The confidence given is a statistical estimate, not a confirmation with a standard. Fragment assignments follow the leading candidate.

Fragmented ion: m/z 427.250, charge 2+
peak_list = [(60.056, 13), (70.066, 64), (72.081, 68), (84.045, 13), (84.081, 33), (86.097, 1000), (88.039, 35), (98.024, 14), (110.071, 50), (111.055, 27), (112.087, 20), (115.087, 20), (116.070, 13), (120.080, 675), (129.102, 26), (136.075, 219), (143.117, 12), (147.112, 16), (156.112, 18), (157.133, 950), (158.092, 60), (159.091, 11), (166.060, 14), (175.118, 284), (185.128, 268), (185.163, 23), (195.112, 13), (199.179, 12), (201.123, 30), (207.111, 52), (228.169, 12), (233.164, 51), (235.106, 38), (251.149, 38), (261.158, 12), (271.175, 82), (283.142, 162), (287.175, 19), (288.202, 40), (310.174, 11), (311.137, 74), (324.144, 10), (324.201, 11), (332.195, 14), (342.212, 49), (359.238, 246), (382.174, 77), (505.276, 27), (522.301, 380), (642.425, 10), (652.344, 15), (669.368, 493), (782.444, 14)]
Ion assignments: immonium L/I at 86.10 | immonium R-NH3 at 112.09 | immonium F at 120.08 | immonium Y at 136.08 | a2+ at 157.13 | y1-NH3+ at 158.09 | y1+ at 175.12 | b2+ at 185.13 | int(YA-CO) at 207.11 | int(LF-CO) at 233.16 | int(YA) at 235.11 | int(LF) at 261.16 | y2-NH3+ at 271.18 | int(FY-CO) at 283.14 | y2+ at 288.20 | int(FY) at 311.14 | b3+ at 332.20 | y3-NH3+ at 342.21 | y3+ at 359.24 | int(FYA) at 382.17 | y4-NH3+ at 505.28 | y4+ at 522.30 | y5-NH3+ at 652.34 | y5+ at 669.37
Rank 1: ALFYALR
Probability: 0.99
Other contenders: n/a
Elemental formula: C42H64N10O9 | Theoretical neutral mass: 852.4858 Da | Intensity explained: 89% | Backbone bonds with an ion: 5 of 6 | Protein match: Small ribosomal subunit protein uS5 (PTTT1_LOCUS50395, A0A8J9TYP1) | Position in protein: 224-230 | Taxon: Phaeodactylum tricornutum | Observed mass: 852.485 Da

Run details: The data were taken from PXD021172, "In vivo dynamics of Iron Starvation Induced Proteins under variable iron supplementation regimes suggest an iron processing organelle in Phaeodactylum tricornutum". The origin of the sample is Phaeodactylum tricornutum. Recorded for this sample: material: cells. For digestion, trypsin was used. Measurements were performed with Q Exactive Plus as the instrument.